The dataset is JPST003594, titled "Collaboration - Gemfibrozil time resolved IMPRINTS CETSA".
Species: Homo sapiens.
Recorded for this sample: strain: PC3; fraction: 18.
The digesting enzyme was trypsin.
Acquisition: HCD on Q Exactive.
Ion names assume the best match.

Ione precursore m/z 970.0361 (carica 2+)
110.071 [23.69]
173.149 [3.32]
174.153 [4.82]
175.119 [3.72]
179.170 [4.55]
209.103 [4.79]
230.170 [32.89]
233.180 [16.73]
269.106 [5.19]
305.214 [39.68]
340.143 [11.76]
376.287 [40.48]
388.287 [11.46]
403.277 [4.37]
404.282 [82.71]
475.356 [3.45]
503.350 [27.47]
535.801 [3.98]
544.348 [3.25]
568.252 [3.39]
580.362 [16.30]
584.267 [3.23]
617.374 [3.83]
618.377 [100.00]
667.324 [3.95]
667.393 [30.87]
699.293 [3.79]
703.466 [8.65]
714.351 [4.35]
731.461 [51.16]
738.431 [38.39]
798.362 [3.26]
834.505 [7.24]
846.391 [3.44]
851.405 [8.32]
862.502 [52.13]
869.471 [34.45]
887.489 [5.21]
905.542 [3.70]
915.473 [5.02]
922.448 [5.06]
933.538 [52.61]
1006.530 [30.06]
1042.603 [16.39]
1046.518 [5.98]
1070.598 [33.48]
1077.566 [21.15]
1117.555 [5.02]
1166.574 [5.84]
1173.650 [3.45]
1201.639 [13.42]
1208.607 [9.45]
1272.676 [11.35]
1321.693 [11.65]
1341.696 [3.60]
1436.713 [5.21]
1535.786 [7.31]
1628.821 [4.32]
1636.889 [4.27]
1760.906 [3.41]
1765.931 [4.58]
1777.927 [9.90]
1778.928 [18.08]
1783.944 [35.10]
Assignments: immonium H at 110.07; AH internal at 209.10; HM internal at 269.11; intact tag at 305.21; MAH internal at 340.14; a_1 at 376.29; b_1 at 404.28; a_2 at 475.36; b_2 at 503.35; b_7^2 at 535.80; y_2 at 580.36; b_3 at 618.38; y_3 at 667.39; a_4 at 703.47; b_4 at 731.46; y_4 at 738.43; a_5 at 834.51; b_5 at 862.50; y_5 at 869.47; a_6 at 905.54; b_6 at 933.54; y_6 at 1006.53; a_7 at 1042.60; b_7 at 1070.60; y_7 at 1077.57; a_8 at 1173.65; b_8 at 1201.64; y_8 at 1208.61; b_9 at 1272.68; y_9 at 1321.69; b_10-H2O at 1341.70; y_10 at 1436.71; y_11 at 1535.79
Match: (+304.21)-VVDLMAHMASK(+304.21)E
Match confidence: very high
Could also be: n/a
Molecular formula: C72[13C]14H145N17[15N]4O24S2; Matched intensity: 77%; Bond coverage: 10 of 11; From protein: Glyceraldehyde-3-phosphate dehydrogenase (GAPDH, P04406); Protein positions: 324-335; Organism: Homo sapiens; Precursor neutral mass: 1938.058 Da